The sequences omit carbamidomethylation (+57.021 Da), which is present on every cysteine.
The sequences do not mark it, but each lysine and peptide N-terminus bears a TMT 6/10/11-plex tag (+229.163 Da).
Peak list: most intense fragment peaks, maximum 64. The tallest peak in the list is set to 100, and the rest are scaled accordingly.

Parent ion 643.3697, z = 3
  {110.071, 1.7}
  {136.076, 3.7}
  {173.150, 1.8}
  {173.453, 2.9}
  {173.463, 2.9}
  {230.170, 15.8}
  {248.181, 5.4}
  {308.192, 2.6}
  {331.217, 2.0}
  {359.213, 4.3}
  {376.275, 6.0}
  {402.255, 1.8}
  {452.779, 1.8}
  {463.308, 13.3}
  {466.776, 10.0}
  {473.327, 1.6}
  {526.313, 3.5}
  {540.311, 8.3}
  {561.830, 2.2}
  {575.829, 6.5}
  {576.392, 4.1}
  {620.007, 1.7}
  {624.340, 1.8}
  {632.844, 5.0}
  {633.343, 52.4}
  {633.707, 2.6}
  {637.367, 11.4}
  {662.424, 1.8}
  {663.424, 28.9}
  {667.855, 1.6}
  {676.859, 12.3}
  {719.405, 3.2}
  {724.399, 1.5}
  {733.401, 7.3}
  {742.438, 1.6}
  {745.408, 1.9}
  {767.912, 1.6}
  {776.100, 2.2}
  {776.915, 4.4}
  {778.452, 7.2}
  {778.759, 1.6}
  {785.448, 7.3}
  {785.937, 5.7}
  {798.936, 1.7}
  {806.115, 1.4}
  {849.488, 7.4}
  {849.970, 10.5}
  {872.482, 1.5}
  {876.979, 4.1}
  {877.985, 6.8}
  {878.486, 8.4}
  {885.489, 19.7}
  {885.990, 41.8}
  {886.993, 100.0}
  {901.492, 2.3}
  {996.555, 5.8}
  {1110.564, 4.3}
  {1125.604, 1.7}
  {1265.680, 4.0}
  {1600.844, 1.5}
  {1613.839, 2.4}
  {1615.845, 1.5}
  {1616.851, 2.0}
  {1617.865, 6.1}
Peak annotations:
230.17	tag ion
331.22	a(1)
359.21	b(1)
376.28	y(1)
402.26	b(3)²⁺
463.31	y(2)
466.78	b(4)²⁺
540.31	b(5)²⁺
575.83	b(6)²⁺
576.39	y(3)
624.34	b(7)-H2O²⁺
633.34	b(7)²⁺
637.37	parent-H2O³⁺
663.42	y(4)
667.86	b(8)-H2O²⁺
676.86	b(8)²⁺
724.40	b(9)-H2O²⁺
733.40	b(9)²⁺
767.91	b(10)-H2O²⁺
776.92	b(10)²⁺
778.45	y(5)
785.45	y(10)²⁺
849.49	y(6)
996.56	y(7)
1125.60	y(8)
1265.68	b(7)
What it could be:
* ESKEFADSISK	99%
Mods: only the fixed ones; Formula: C77[13C]12H145N16[15N]3O27; Mass error: +0.1 ppm; Explained intensity: 46%; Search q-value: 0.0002; Protein: A-kinase anchor protein 4 (AKAP4, Q5JQC9); Protein positions: 321-331; Protein's organism: Homo sapiens; Observed mass: 1927.087 Da

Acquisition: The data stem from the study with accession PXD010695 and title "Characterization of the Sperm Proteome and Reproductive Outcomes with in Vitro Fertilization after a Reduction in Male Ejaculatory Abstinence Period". Species: Homo sapiens. The sample: material: sperm from semen; clinical group: normal. Protein cleavage by trypsin. How were the spectra acquired? On Orbitrap Fusion, using HCD.